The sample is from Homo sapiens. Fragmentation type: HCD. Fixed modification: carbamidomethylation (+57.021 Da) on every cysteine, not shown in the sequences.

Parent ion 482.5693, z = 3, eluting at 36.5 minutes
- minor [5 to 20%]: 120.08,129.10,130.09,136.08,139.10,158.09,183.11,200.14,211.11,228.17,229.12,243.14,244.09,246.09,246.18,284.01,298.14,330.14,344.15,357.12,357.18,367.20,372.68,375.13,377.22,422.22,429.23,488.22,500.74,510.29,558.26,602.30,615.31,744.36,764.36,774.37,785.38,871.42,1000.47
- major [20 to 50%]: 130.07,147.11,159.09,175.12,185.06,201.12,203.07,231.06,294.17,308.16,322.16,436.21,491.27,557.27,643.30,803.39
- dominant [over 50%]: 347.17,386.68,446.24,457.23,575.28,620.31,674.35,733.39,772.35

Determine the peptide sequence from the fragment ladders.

The precursor appears at m/z 482.5693 with charge 3+; its neutral mass is 1444.686 Da.

y-ion series, C-terminus onward, starting at 19.018 (water plus a proton):
y1 175.12: +156.10 = R
y3 347.17: +172.05 = a gap that fits D + G (order open)
y4 446.24: +99.07 = V
y5 575.28: +129.04 = E
y6 674.35: +99.07 = V
y7 803.39: +129.04 = E
Difference between MH+ and the last y ion: 642.30 = an open gap

b-ion series, N-terminus onward, starting at 1.007 (a proton):
b2 294.17: +293.16 = a gap that fits H + R (order open)
b3 457.23: +163.06 = Y
b5 772.35: +315.12 = a gap that fits E + W (order open)
b6 871.42: +99.07 = V
b7 1000.47: +129.05 = E

b 457.23 plus y 803.39 differs from the neutral mass plus two protons by 186.08 = W

Sequence with mass gaps: (293.16 Da)YWEVEV(172.05 Da)R.

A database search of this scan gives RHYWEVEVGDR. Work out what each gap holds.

293.16: RH, 293.160 by calculation
172.05: GD, 172.048 by calculation
The peptide's calculated mass is 1444.685 Da.

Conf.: 99%
Ions assigned:
ion	m/z
y5	575.28
b5	772.35
y4	446.24
b5^2	386.68
y6	674.35
y3	347.17
b3	457.23
imm. W	159.09
b4^2	322.16
y1	175.12
y7	803.39
b2	294.17
b6^2	436.21
y5-H2O	557.27
b3^2	229.12
imm. Y	136.08
b7	1000.47
b6	871.42
y7-H2O	785.38
a5	744.36
y3-NH3	330.14
a3	429.23
b7^2	500.74
y1-NH3	158.09